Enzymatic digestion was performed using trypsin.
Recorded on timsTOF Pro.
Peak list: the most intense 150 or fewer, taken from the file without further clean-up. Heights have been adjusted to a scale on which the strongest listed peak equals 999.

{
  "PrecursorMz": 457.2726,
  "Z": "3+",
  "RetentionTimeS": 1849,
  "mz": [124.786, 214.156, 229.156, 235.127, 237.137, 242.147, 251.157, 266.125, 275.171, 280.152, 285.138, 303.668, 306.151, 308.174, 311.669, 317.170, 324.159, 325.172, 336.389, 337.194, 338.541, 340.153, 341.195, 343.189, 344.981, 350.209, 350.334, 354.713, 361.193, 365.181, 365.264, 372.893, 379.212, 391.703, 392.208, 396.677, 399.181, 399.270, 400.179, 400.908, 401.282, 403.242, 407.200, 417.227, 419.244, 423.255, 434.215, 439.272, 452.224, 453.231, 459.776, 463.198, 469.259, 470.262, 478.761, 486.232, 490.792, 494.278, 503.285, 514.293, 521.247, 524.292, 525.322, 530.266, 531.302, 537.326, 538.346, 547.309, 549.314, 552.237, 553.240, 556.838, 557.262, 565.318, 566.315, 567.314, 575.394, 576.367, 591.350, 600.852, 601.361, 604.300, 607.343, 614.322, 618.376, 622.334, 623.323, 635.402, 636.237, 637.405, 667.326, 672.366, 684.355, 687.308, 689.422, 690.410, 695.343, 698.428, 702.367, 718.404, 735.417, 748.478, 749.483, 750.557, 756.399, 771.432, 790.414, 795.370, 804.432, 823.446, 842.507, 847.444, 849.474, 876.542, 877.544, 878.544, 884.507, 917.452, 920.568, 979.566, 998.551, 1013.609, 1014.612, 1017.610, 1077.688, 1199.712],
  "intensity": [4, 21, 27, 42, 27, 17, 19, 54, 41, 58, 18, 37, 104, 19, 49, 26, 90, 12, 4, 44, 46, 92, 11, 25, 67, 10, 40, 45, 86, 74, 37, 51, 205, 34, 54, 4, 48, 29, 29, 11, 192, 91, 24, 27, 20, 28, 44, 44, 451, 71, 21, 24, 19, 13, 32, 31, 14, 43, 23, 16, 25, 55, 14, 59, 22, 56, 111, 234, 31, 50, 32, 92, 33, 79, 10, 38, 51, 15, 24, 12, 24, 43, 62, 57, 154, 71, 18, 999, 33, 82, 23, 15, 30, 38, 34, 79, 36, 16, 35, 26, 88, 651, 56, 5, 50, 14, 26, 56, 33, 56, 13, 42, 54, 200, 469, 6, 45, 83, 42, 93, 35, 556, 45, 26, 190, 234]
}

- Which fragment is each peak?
  401.282 is y(3), 538.346 is y(4), 635.402 is y(5), 748.478 is y(6), 876.542 is y(7), 1013.609 is y(8), 556.838 is y(9)++, 1199.712 is y(10), 494.278 is b(5), 622.334 is b(6), 311.669 is b(6)++, 735.417 is b(7), 618.376 is y(5)-NH3, 591.350 is y(10)-H2O++, 237.137 is int. VH, 266.125 is int. HQ, 379.212 is int. HQI, 452.224 is int. SVHQ, 453.231 is int. SVHQ isotope, 749.483 is y(6) isotope, 1014.612 is y(8) isotope

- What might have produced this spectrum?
  GISVHQIPHILR
Assignment confidence: 99%
Other contenders: n/a

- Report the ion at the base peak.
  Identity of m/z 635.402: y(5) - the last 5 residues (PHILR), charge 1+.

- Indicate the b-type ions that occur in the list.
  b5, b6 and b7.

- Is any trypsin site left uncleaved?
  Zero missed sites.

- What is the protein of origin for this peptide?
  Diaminopimelate decarboxylase (lysA, A0A1M5PYZ0), residues 156 to 167.